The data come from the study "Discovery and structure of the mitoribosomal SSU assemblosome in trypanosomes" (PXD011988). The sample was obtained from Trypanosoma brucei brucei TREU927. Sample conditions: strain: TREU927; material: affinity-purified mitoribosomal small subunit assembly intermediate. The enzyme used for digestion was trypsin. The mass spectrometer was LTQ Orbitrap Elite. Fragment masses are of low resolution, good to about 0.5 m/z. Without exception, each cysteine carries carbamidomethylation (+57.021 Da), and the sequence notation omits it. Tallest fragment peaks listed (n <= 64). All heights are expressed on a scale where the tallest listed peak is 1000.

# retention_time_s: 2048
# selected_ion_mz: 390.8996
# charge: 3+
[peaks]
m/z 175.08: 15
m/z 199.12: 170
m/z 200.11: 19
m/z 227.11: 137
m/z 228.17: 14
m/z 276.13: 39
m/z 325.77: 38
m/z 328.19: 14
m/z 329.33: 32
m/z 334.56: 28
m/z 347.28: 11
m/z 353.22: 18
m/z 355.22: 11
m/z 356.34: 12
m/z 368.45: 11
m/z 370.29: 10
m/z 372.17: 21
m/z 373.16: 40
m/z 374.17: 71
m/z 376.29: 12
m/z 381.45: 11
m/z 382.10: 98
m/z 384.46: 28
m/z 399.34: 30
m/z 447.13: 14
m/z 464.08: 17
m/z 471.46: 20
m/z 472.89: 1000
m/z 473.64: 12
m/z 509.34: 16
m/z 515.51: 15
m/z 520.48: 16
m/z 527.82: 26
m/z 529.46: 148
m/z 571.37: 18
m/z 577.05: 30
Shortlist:
#1 LLFFHQPIR (0.90)
Elemental formula: C58H87N15O11 | Explained intensity: 72% | Bond coverage: 4 of 8 | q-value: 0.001 | Source protein: Uncharacterized protein (TB927.1.1390, Q4GZ80) | Precursor neutral mass: 1169.677 Da
Annotation:
| m/z | ion |
|---|---|
| 472.89 | y7²⁺ |
| 199.12 | a2 |
| 529.46 | y8²⁺ |
| 227.11 | b2 |
| 374.17 | b3 |
| 325.77 | y5²⁺ |
| 399.34 | y6²⁺ |